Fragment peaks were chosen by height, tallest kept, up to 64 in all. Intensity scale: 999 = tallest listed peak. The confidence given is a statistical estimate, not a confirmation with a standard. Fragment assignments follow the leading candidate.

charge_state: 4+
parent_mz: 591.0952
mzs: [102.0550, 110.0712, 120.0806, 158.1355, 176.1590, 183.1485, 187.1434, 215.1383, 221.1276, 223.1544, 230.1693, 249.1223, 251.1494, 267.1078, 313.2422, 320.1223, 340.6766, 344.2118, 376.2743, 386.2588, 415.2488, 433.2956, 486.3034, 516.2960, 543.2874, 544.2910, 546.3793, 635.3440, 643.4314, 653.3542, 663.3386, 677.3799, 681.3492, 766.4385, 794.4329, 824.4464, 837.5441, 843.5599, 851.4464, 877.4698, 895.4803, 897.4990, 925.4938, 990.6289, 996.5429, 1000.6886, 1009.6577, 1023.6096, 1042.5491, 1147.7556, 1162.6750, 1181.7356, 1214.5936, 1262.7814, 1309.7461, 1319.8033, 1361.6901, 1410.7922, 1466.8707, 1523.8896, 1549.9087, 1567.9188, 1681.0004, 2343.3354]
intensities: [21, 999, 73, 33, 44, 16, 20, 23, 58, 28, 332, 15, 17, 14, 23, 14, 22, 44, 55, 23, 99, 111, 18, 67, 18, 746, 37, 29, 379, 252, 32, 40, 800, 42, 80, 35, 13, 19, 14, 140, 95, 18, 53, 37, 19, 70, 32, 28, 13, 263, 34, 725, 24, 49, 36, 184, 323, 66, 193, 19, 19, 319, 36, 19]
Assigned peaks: 102.06 -> imm. E, 110.07 -> imm. H, 120.08 -> imm. F, 187.14 -> int IT-CO, 215.14 -> int IT, 221.13 -> int TF-CO, 223.15 -> int HI-CO, 230.17 -> tag ion, 249.12 -> int TF, 251.15 -> int HI, 267.11 -> int EH, 320.12 -> int FGD, 344.21 -> b(1), 376.27 -> y(1), 415.25 -> b(2), 433.30 -> y(2), 516.30 -> a(3), 544.29 -> b(3), 546.38 -> y(3), 643.43 -> y(4), 653.35 -> a(4), 663.34 -> b(4)-H2O, 677.38 -> int GDFK(tmt), 681.35 -> b(4), 766.44 -> a(5), 794.43 -> b(5), 851.45 -> b(11)-NH3++, 877.47 -> b(6)-H2O, 895.48 -> b(6), 1000.69 -> y(5), 1042.55 -> b(7), 1147.76 -> y(6), 1214.59 -> b(9), 1262.78 -> y(7), 1319.80 -> y(8), 1466.87 -> y(9), 1549.91 -> y(10)-H2O, 1567.92 -> y(10), 1681.00 -> y(11)
ID: (tmt)-NAEHITFGDFK(tmt)PLGK(tmt)
Estimated confidence: 0.99
Calculated mass: 2360.3461 Da | Precursor error: +2.4 ppm | Cleavages seen: 14 of 14 | Source protein: Glycine N-methyltransferase (NEMVEDRAFT_v1g173936, A7SSQ7) | Taxon: Nematostella vectensis | Observed mass: 2360.352 Da | Order not fixed by the main ion series: none

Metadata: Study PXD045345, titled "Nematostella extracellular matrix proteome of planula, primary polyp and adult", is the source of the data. The sample under study is from Nematostella vectensis. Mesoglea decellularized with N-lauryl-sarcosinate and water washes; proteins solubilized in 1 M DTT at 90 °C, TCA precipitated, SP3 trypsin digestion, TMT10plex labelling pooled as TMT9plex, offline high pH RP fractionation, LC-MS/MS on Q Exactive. Recorded for this sample: material: decellularized mesoglea (extracellular matrix). The peptides come from proteins digested with trypsin. Instrument = Q Exactive.